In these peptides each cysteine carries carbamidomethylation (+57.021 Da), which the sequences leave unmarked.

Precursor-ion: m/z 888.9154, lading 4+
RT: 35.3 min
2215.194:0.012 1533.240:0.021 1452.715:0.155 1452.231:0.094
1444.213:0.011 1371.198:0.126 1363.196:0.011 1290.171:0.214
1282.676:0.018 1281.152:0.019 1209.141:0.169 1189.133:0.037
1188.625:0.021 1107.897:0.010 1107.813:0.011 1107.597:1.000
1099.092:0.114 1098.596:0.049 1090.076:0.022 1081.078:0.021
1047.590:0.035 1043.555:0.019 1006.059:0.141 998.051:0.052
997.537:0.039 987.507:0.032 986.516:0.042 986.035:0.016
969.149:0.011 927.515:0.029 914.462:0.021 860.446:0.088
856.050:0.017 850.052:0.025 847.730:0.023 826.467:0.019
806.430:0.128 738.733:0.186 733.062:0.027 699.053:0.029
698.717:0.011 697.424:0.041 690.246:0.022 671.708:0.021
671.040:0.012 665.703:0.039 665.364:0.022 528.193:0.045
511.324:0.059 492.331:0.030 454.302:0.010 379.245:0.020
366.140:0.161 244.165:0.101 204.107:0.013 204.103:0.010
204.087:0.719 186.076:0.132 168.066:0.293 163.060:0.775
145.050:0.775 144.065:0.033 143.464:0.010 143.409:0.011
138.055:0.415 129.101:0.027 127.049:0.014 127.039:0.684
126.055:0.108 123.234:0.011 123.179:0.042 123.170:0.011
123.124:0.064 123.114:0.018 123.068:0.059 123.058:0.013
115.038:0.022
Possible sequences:
  KLHINHNN(HexNAc2Hex7)LTESVGPLPK with an M+1 precursor - fairly high, 90%
Molecular formula: C147H243N29O71
Share of listed intensity explained: 53%
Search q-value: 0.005
Taxon: Homo sapiens
Residues whose order the peaks leave open: K1-H3, N5-L9, S12-V13, P15-L16, P17-K18
Explained peaks: {"1107.597": "Y1++", "204.087": "HexNAc oxonium", "138.055": "HexNAc fragment oxonium", "168.066": "HexNAc-2H2O oxonium", "1290.171": "Y3++", "738.733": "Y1+++", "1209.141": "Y2++", "366.140": "HexHexNAc oxonium", "1006.059": "Y0++", "186.076": "HexNAc-H2O oxonium", "806.430": "Y2+++", "1371.198": "Y4++", "244.165": "y2", "860.446": "Y3+++", "511.324": "y5", "528.193": "Hex2HexNAc oxonium", "697.424": "y7", "144.065": "HexNAc fragment oxonium", "492.331": "b4", "927.515": "y9", "129.101": "y1-H2O", "914.462": "Y4+++", "379.245": "b3", "826.467": "y8", "671.040": "Y0+++", "454.302": "y4"}

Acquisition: The sample material stems from Homo sapiens. The study asks which proteins glioblastoma cells secrete under hypoxia in a PERK-dependent way. Conditioned serum-free media from LN308 cells were collected after 72 h under hypoxia or normoxia, with or without the PERK inhibitor GSK2606414, and analysed by label-free shotgun proteomics. The sample: strain: LN308 glioblastoma cell line; material: conditioned medium (secretome); medium: serum-free DMEM; extract: ethanol-precipitated proteins, tryptic digest. Proteolytic enzyme: trypsin. Spectra were recorded on Q Exactive using HCD fragmentation.